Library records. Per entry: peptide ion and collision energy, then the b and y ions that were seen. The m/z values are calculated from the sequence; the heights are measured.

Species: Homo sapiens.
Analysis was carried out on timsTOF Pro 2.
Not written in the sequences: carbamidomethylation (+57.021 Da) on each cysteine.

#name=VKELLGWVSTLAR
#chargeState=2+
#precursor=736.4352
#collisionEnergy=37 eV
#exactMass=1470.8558
#MZ	Abund	ion
228.171	100	b2+
460.288	27	y4+
547.320	13	y5+
583.381	47	b5+
640.403	26	b6+
889.489	44	y8+
1115.657	31	y10+
1244.700	52	y11+
END

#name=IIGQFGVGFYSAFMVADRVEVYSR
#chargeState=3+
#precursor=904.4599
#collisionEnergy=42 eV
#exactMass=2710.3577
#MZ	Abund	ion
227.175	42	b2+
412.255	39	b4+
425.214	37	y3+
454.751	42	y7++
524.283	11	y4+
559.324	12	b5+
616.345	55	b6+
771.890	23	y13++
998.983	87	y17++
1048.517	100	y18++
1077.028	52	y19++
1082.567	11	b10+
1150.562	59	y20++
1214.591	66	y21++
1243.102	30	y22++
1299.644	67	y23++
END

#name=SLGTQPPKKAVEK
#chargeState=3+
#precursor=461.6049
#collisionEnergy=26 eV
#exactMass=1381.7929
#MZ	Abund	ion
258.145	79	b3+
276.155	58	y2+
400.255	83	y7++
446.261	15	y4+
448.782	91	y8++
504.795	11	b10++
574.356	100	y5+
591.846	28	y11++
702.451	13	y6+
799.504	27	y7+
896.556	38	y8+
1024.615	11	y9+
END

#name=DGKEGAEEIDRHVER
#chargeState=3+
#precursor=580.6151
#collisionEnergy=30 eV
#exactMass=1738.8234
#MZ	Abund	ion
301.151	100	b3+
348.699	17	y5++
430.193	61	b4+
487.215	24	b5+
527.275	47	y8++
655.826	92	y11++
720.347	78	y12++
784.395	52	y13++
END

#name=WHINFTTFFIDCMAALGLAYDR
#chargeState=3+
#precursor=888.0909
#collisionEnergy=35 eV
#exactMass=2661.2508
#MZ	Abund	ion
437.230	20	b3+
450.722	20	b7++
453.209	41	y3+
524.246	20	y4+
524.256	19	b8++
540.779	18	y10++
551.273	18	b4+
597.790	7	b9++
620.794	44	y11++
637.330	26	y5+
654.332	27	b10++
694.352	100	y6+
698.341	24	b5+
734.850	46	y13++
791.861	36	b12++
807.436	16	y7+
878.473	10	y8+
892.900	40	b14++
900.436	24	b7+
928.418	46	b15++
949.510	31	y9+
982.966	24	y17++
1013.471	16	b17++
1047.505	18	b8+
1080.551	23	y10+
1194.573	7	b9+
1240.581	7	y11+
1355.608	42	y12+
1468.692	7	y13+
END

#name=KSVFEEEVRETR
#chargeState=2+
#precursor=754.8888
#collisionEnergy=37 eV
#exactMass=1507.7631
#MZ	Abund	ion
276.167	40	y2+
591.314	85	b5+
660.379	15	y5+
849.399	15	b7+
948.467	100	b8+
1104.568	34	b9+
1233.611	46	b10+
1334.659	46	b11+
END

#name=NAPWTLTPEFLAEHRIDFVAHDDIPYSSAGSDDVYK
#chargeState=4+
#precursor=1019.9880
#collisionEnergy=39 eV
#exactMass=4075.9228
#MZ	Abund	ion
283.140	100	b3+
469.219	10	b4+
644.788	54	y12++
683.351	52	b6+
784.399	41	b7+
920.405	29	y17++
1028.453	11	y10+
1191.516	22	y11+
1288.569	24	y12+
1368.630	22	y24++
END

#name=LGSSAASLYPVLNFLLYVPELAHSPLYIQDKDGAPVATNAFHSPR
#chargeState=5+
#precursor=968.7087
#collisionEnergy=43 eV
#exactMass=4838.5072
#MZ	Abund	ion
272.172	14	y2+
322.169	59	y5++
416.214	51	b5+
465.233	100	y8++
487.251	39	b6+
496.263	13	y4+
574.283	96	b7+
598.812	74	y11++
634.331	33	y12++
643.331	32	y5+
662.841	14	y13++
687.367	32	b8+
714.368	13	y6+
720.355	33	y14++
784.402	59	y15++
850.430	26	b9+
905.945	61	y17++
929.459	26	y8+
1000.496	34	y9+
1046.552	72	b11+
1149.087	70	y21++
1192.603	50	y22++
1196.617	62	y11+
1228.665	34	b23++
1261.133	13	y23++
1267.654	13	y12+
1273.679	41	b13+
1296.651	13	y24++
1324.676	54	y13+
1353.193	51	y25++
1420.747	32	b14+
1466.241	39	y27++
1515.775	50	y28++
1567.798	43	y15+
1653.849	36	y30++
END

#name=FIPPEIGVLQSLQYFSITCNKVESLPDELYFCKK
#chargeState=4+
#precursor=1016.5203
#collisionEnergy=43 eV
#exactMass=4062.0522
#MZ	Abund	ion
435.238	15	y3+
582.307	47	y4+
584.308	13	b5+
600.292	75	y9++
697.392	29	b6+
745.370	44	y5+
1015.490	43	y16++
1066.014	60	y17++
1122.556	100	y18++
1166.072	65	y19++
1199.577	29	y9+
1312.661	15	y10+
1321.137	31	y21++
1385.167	15	y22++
1399.693	15	y11+
1485.225	40	y24++
END

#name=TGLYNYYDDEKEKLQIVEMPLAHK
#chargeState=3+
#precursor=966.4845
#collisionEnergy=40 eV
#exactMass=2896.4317
#MZ	Abund	ion
272.160	35	b3+
284.172	32	y2+
355.209	44	y3+
435.224	31	b4+
549.267	91	b5+
565.346	46	y5+
583.324	38	y10++
696.386	43	y6+
703.913	62	y12++
712.330	63	b6+
810.365	54	b13++
825.429	38	y7+
832.482	51	y14++
866.907	54	b14++
875.393	76	b7+
897.003	49	y15++
924.497	50	y8+
930.936	29	b15++
987.478	78	b16++
990.420	31	b8+
1012.030	44	y17++
1037.012	47	b17++
1093.562	100	y18++
1101.534	93	b18++
1165.640	44	y10+
1175.093	51	y19++
1232.115	15	y20++
1278.724	51	y11+
1313.646	100	y21++
END

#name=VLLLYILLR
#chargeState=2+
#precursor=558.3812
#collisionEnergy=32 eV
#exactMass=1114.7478
#MZ	Abund	ion
326.244	44	b3+
401.287	74	y3+
514.371	23	y4+
677.434	37	y5+
903.603	100	y7+
END

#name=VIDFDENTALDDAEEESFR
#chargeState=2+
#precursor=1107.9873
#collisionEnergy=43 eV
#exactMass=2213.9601
#MZ	Abund	ion
322.187	69	y2+
328.187	19	b3+
409.219	64	y3+
475.255	36	b4+
538.262	88	y4+
590.282	17	b5+
667.305	86	y5+
719.325	17	b6+
796.347	42	y6+
833.368	17	b7+
867.384	37	y7+
934.415	59	b8+
982.411	17	y8+
1005.452	20	b9+
1097.438	51	y9+
1118.536	100	b10+
1210.522	47	y10+
1233.563	69	b11+
1281.559	19	y11+
1348.590	17	b12+
1382.607	75	y12+
1496.650	39	y13+
1548.670	41	b14+
1677.713	27	b15+
END

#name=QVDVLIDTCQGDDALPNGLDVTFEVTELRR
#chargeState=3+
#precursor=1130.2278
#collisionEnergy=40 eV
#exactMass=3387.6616
#MZ	Abund	ion
228.134	100	b2+
442.230	57	b4+
451.756	80	y7++
525.291	95	y8++
575.814	34	y9++
668.398	34	b6+
873.463	43	y15++
930.005	50	y16++
1044.503	14	b9+
1109.061	74	y20++
1253.106	57	y22++
1303.629	18	y23++
1344.610	16	b12+
1361.143	14	y24++
1417.685	30	y25++
1643.758	18	b15+
END

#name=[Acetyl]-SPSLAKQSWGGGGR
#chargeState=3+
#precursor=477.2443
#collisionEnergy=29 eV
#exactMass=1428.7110
#MZ	Abund	ion
403.205	66	y5+
514.264	19	b9++
558.799	68	y11++
571.285	21	b11++
602.315	64	y12++
626.351	42	b6+
628.307	51	b13++
754.409	100	b7+
END